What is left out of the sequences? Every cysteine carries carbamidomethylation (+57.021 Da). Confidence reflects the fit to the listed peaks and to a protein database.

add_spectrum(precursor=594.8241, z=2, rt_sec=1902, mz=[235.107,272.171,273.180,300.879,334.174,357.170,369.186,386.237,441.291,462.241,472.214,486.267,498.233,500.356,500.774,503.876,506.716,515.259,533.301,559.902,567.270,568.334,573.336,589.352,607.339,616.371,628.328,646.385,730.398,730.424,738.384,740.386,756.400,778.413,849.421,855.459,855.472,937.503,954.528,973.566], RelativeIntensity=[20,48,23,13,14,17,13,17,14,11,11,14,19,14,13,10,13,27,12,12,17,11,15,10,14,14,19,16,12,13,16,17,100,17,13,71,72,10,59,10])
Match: SFVVQIQDPR (confidence 99%)
Modified residues: none | Chemical formula: C53H85N15O16 | Calculated mass: 1187.6299 Da | Matched intensity: 46% | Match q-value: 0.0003 | Protein: Nucleoside-diphosphate-sugar epimerase (CCNA_02942, A0A0H3CAD1) | Organism: Caulobacter vibrioides | Neutral mass: 1187.634 Da | Order not fixed by the main ion series: S1-F2, Q5-I6, Q7-D8, P9-R10
Matched peaks: 235.11 = b2, 272.17 = y2, 334.17 = b3, 369.19 = y3-H2O, 498.23 = y4-NH3, 515.26 = y4, 738.38 = y6-H2O, 756.40 = y6, 855.47 = y7, 937.50 = y8-NH3, 954.53 = y8

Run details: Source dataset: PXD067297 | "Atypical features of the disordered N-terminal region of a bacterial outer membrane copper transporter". Sample organism: Caulobacter vibrioides NA1000. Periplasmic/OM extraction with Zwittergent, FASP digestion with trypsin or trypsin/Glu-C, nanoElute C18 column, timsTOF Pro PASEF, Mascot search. The sample: strain: NA1000; medium: PYE. Protein digestion was performed with trypsin. Measured on timsTOF Pro.